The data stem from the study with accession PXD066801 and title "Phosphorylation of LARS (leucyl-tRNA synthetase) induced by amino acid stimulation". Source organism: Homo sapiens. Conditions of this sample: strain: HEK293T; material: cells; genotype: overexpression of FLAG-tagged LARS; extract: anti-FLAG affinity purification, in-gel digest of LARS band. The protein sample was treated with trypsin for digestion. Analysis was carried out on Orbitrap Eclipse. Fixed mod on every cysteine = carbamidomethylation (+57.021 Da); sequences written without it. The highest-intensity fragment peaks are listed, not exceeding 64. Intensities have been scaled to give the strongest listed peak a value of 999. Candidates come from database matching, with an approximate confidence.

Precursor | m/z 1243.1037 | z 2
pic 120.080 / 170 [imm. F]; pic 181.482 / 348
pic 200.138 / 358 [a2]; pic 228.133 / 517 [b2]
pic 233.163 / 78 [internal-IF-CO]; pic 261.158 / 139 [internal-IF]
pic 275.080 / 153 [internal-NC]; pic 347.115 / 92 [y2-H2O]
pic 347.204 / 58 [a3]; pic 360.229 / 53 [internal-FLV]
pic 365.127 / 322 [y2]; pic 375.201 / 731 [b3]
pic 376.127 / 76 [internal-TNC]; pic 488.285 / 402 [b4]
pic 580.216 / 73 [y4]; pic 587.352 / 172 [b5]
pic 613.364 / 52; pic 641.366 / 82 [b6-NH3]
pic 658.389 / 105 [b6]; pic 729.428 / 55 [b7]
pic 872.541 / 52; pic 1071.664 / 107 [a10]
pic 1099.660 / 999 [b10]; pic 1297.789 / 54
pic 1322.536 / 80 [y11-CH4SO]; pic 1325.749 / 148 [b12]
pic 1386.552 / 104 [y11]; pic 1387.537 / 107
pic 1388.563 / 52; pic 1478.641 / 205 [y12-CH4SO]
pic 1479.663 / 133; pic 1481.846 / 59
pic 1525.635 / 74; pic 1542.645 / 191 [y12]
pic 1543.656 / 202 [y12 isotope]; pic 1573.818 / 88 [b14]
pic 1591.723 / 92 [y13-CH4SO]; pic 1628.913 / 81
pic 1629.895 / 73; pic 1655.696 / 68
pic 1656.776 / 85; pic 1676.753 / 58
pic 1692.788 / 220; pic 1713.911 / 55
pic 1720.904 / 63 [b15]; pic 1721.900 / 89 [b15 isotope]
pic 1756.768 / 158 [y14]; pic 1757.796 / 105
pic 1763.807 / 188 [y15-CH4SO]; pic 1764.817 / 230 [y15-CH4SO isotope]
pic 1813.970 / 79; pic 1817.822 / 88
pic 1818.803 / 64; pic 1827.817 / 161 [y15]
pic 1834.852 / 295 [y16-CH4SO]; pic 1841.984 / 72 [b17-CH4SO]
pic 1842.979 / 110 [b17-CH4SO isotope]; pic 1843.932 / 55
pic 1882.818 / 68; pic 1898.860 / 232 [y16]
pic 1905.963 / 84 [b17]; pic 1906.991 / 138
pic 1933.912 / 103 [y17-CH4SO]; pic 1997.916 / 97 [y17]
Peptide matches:
1) NIFLVAATLRPETM[Oxidation]FGQTNCW	very strong
Molecular formula: C111H169N29O32S2; Calculated monoisotopic mass: 2484.1930 Da; Intensity explained: 78%; Source protein: Leucine--tRNA ligase, cytoplasmic (LARS1, Q9P2J5); Measured neutral mass: 2484.193 Da; Cleavage: one end was not made by the enzyme